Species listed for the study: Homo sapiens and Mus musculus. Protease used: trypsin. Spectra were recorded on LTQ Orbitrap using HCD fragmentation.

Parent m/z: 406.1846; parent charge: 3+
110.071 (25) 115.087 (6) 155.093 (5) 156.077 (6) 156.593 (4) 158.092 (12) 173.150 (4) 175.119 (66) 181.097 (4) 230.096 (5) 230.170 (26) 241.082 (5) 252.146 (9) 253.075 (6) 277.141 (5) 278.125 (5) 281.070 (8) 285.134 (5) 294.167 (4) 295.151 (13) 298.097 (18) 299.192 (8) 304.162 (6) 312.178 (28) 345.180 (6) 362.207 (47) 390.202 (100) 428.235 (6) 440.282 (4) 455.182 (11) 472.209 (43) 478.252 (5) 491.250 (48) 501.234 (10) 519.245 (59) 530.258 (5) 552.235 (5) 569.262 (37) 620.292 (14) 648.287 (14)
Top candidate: (+229.16)-C(+57.02)EEPC(+57.02)HR
Confidence: firm, 99%
Other candidates: none
Measured neutral mass: 1215.532 Da
Order taken from the database: none
Labelled peaks:
110.071 (25)[imm H] 115.087 (6)[none] 155.093 (5)[none] 156.077 (6)[none] 156.593 (4)[y(2)++] 158.092 (12)[y(1)-NH3] 173.150 (4)[none] 175.119 (66)[y(1)] 181.097 (4)[none] 230.096 (5)[none] 230.170 (26)[tag ion] 241.082 (5)[none] 252.146 (9)[none] 253.075 (6)[none] 277.141 (5)[none] 278.125 (5)[none] 281.070 (8)[none] 285.134 (5)[y(4)++] 294.167 (4)[y(2)-H2O] 295.151 (13)[y(2)-NH3] 298.097 (18)[int(C(+57.02)H)] 299.192 (8)[none] 304.162 (6)[none] 312.178 (28)[y(2)] 345.180 (6)[none] 362.207 (47)[a(1)] 390.202 (100)[b(1)] 428.235 (6)[none] 440.282 (4)[none] 455.182 (11)[y(3)-NH3] 472.209 (43)[y(3)] 478.252 (5)[none] 491.250 (48)[a(2)] 501.234 (10)[b(2)-H2O] 519.245 (59)[b(2)] 530.258 (5)[none] 552.235 (5)[y(4)-NH3] 569.262 (37)[y(4)] 620.292 (14)[a(3)] 648.287 (14)[b(3)]